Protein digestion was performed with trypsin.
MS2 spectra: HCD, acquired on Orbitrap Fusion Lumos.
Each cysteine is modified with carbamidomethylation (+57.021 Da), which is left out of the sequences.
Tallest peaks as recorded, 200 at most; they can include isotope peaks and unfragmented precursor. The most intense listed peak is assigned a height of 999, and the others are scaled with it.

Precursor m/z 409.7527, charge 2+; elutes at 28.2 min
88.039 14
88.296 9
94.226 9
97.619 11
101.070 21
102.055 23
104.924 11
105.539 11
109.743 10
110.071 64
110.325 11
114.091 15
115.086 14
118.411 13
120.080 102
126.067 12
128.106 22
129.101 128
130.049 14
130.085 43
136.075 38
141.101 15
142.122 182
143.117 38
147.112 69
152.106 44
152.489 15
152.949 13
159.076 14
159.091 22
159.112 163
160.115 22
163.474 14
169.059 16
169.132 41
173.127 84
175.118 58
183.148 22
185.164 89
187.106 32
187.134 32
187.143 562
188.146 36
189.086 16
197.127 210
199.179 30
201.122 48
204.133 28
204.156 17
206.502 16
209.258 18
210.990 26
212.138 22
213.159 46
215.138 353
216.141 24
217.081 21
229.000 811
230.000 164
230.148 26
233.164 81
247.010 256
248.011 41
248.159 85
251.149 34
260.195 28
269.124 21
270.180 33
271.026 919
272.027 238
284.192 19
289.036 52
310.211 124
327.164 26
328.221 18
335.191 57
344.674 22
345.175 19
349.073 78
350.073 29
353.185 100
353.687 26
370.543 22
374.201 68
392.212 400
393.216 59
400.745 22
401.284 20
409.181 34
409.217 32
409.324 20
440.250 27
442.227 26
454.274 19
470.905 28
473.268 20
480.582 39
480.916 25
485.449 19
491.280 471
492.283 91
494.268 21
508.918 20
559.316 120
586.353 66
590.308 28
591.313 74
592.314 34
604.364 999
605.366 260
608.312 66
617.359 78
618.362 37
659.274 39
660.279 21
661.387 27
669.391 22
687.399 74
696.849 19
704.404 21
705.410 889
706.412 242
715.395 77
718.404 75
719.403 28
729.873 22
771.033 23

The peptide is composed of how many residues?
Peptide length = 8 residues.

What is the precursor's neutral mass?
By the relation M = (m/z − 1.00728) × 2, M is 817.491 Da.

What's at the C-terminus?
K = lysine.

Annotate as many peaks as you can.
y(1) 147.112, y(2) 248.159, y(3) 335.191, y(4) 392.212, y(5) 491.280, y(6) 604.364, y(7) 705.410, b(2) 215.138, b(3) 328.221, y(1)-H2O 129.101, y(1)-NH3 130.085, y(2)-H2O 230.148, y(4)-H2O 374.201, y(5)-H2O 473.268, y(6)-H2O 586.353, y(7)-H2O 687.399, b(2)-H2O 197.127, b(3)-H2O 310.211, a(2) 187.143, parent-H2O++ 400.745, int. LV-CO 185.164, int. ST 189.086, int. LV 213.159, int. LVG 270.180, int. VGST 345.175, a(2) isotope 188.146, b(2) isotope 216.141, y(4) isotope 393.216, y(5) isotope 492.283, y(6) isotope 605.366, y(7) isotope 706.412

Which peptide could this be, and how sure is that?
ITLVGSTK (confidence 99%)

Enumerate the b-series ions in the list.
b2 and b3.

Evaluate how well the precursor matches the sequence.
From the calculated m/z, 409.7527, an error of -0.1 ppm follows.